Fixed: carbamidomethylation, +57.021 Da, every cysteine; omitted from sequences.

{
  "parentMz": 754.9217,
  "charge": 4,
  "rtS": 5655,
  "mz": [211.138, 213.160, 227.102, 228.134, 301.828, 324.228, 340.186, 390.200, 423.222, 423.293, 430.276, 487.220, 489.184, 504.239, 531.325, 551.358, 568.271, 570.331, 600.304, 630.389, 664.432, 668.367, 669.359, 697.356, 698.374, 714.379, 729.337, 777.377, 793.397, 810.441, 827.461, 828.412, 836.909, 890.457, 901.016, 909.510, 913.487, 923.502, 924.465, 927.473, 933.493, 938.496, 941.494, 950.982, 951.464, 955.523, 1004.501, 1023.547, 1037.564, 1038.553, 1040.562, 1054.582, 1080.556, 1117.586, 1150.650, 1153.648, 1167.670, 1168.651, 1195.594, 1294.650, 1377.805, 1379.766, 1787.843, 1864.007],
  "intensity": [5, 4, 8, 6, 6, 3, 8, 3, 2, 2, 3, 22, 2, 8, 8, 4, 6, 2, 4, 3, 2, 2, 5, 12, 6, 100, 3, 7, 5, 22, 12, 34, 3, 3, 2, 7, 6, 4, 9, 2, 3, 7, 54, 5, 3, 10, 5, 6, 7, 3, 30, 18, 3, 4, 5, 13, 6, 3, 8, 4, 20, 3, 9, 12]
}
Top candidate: LVDKEENIVLPEIM[+15.9949]PLLVQIPINNEK
Chance of being right: 0.99
Chemical formula: C136H230N32O42S | Calculated monoisotopic mass: 3015.6566 Da | Matched intensity: 78% | Bonds covered: 14 of 25 | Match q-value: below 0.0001 | Taxon: Sordaria macrospora | Observed mass: 3015.658 Da
Fragment ions: 213.160 -> b2 | 227.102 -> PE internal | 228.134 -> NI internal | 324.228 -> PLL internal | 340.186 -> LPE internal | 390.200 -> y3 | 423.293 -> IVLP internal | 487.220 -> y4-NH3 | 504.239 -> y4 | 551.358 -> PLLVQ internal | 568.271 -> PINNE internal | 600.304 -> y5-NH3 | 697.356 -> y6-NH3 | 714.379 -> b6 | 810.441 -> y7-NH3 | 827.461 -> y7 | 828.412 -> b7 | 923.502 -> y16-H2O²⁺ | 924.465 -> b8-NH3 | 938.496 -> y8-NH3 | 941.494 -> b8 | 955.523 -> y8 | 1023.547 -> b9-NH3 | 1037.564 -> y9-NH3 | 1040.562 -> b9 | 1054.582 -> y9 | 1150.650 -> y10-NH3 | 1153.648 -> b10 | 1167.670 -> y10 | 1377.805 -> y12 | 1379.766 -> b12 | 1864.007 -> y16
Another precursor seems to contribute: TDGKDFLINLIDSPGHVDFSSEVTAALR, 4+, precursor 755.14. Ions: 430.276 -> y4 | 531.325 -> y5 | 630.389 -> y6 | 777.377 -> b7 | 890.457 -> b8 | 933.493 -> y9 | 1004.501 -> b9 | 1117.586 -> b10 | 1195.594 -> y11

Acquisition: Organism of origin: Sordaria macrospora. The sample: strain: R19027 (wild type); genotype: wild type; genome: PRJNA391581; material: mycelium; time: 7 days; medium: BMM liquid medium; method: trypsin digestion, pH 8. The sample was digested using trypsin.